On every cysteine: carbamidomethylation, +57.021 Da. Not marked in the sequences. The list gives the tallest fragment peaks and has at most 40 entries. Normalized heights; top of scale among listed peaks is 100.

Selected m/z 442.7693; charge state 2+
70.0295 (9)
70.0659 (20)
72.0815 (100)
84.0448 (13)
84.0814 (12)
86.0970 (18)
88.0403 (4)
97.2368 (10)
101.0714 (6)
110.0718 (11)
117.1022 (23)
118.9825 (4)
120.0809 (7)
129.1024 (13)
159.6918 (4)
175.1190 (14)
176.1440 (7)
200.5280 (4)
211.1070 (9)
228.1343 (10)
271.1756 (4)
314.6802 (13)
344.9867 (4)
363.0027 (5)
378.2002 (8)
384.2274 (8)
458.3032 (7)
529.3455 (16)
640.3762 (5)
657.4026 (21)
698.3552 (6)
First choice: VQQAAVLR
Match probability: 98%
Theoretical neutral mass: 883.5240 Da; Precursor error: +0.1 ppm; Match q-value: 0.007; Source protein: Metalloendopeptidase (Bmp1, F1M798); Position in protein: 74-81; Measured neutral mass: 883.524 Da; Order not shown by the fragments: V1-Q2, A4-L7
Fragment annotation:
* 72.0815 = V immonium
* 84.0448 = Q-17 immonium
* 86.0970 = L/I immonium
* 101.0714 = Q immonium
* 175.1190 = y1
* 211.1070 = b2-17
* 228.1343 = b2
* 271.1756 = y2-17
* 529.3455 = y5
* 640.3762 = y6-17
* 657.4026 = y6

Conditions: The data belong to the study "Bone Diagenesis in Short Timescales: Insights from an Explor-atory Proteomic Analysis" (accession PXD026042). Source species: Rattus rattus. Conditions of this sample: material: limb bone; extract: acid-insoluble guanidine hydrochloride extract. Proteins were cut into peptides with trypsin. Data were collected on Q Exactive HF.